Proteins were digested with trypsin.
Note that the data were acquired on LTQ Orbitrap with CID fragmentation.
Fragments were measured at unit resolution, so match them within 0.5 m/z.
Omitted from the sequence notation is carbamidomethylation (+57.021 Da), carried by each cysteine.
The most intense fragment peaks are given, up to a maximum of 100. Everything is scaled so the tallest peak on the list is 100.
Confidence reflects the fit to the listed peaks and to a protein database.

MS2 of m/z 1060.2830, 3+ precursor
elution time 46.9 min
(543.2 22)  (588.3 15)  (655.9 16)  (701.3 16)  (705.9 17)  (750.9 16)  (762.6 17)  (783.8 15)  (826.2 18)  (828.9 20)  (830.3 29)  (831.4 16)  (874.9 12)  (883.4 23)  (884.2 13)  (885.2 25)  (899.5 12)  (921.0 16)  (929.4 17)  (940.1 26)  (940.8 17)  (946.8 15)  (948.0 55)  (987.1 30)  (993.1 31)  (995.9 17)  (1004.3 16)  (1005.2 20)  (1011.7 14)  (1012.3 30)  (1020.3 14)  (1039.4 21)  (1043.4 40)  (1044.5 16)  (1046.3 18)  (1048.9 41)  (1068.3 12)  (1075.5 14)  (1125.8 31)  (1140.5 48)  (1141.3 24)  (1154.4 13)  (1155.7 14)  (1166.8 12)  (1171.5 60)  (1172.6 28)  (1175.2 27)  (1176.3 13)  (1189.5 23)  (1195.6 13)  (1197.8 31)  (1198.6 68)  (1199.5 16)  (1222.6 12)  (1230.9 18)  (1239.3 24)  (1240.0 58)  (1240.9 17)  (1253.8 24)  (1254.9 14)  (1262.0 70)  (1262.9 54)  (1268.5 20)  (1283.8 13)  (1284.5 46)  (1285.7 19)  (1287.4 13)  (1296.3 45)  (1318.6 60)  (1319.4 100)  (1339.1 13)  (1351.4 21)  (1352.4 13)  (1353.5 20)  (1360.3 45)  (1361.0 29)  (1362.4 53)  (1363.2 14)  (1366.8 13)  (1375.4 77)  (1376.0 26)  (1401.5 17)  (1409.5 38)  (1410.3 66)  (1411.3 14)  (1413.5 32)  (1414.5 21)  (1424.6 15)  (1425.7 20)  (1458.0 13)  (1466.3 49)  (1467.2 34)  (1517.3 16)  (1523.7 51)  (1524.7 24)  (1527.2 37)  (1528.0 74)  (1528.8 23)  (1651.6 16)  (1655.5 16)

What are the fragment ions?
m/z 588.3: y5
m/z 701.3: y6 +L
m/z 830.3: y7 +E
m/z 929.4: y8 +V
m/z 1043.4: y9 +N
m/z 1171.5: y10 +Q
m/z 1284.5: y11 +I
m/z 1413.5: y12 +E
m/z 885.2: y15 2+ +LKN
m/z 1198.6: y21 2+
m/z 1262.0: y22 2+ +K
m/z 1318.6: y23 2+ +L
m/z 1375.4: y24 2+ +I
m/z 1424.6: y25 2+ +V
m/z 993.1: y26 3+ +Q
m/z 543.2: b5
m/z 899.5: b8 +LKD
m/z 1012.3: b9 +I
m/z 1268.5: b11 +QQ
m/z 705.9: b13 2+ +AA
m/z 1523.7: b14 +L
m/z 762.6: b14 2+
m/z 826.2: b15 2+ +K
m/z 883.4: b16 2+ +N
m/z 948.0: b17 2+ +E
m/z 1004.3: b18 2+ +I
m/z 1068.3: b19 2+ +Q
m/z 1125.8: b20 2+ +N
m/z 1175.2: b21 2+ +V
m/z 1240.0: b22 2+ +E
m/z 1296.3: b23 2+ +L
m/z 1360.3: b24 2+ +Q
m/z 1409.5: b25 2+ +V
m/z 1466.3: b26 2+ +I
m/z 1154.4: y10-NH3
m/z 1140.5: b10 or y20 2+
m/z 831.4: y7 isotope
m/z 1044.5: y9 isotope
m/z 1172.6: y10 isotope
m/z 1285.7: y11 isotope
m/z 1414.5: y12 isotope
m/z 1524.7: b14 isotope

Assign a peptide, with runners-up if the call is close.
TTQVILKDIQQAALKNEIQNVELQVITK
Reliability: 0.99